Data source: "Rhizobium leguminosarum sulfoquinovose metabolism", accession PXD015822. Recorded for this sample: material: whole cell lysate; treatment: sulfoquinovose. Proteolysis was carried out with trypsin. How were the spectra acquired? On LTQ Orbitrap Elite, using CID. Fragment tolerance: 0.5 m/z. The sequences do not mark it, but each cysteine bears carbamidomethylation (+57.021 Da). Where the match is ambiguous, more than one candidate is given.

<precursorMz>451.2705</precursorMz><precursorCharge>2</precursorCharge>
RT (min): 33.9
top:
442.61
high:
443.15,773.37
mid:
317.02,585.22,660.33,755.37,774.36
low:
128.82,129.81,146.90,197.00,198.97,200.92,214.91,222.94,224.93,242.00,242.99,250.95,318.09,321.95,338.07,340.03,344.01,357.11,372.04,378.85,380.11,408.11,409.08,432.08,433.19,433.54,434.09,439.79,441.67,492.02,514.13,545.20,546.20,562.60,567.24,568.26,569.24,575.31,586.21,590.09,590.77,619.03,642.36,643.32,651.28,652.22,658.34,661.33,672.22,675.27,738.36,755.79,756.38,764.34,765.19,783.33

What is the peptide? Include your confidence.
KLDLDGLK (0.98)

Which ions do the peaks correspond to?
442.61: prec-H2O++
443.15: prec-NH3++
773.37: y7+
660.33: y6+
317.02: y3+
585.22: b5+
774.36: y7+ isotope
755.37: b7+
545.20: y5+
661.33: y6+ isotope
146.90: y1+
568.26: b5-NH3+
357.11: b3+
586.21: b5+ isotope
242.99: y2-NH3+
546.20: y5+ isotope
569.24: b5-NH3+ isotope

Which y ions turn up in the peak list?
y1, y3, y5, y6 and y7.

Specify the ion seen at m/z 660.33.
m/z 660.33, ion y6+, the last 6 residues (DLDGLK), charge 1+.

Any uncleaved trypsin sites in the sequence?
Count: 1. Location: after K1.

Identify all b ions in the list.
b3, b5 and b7.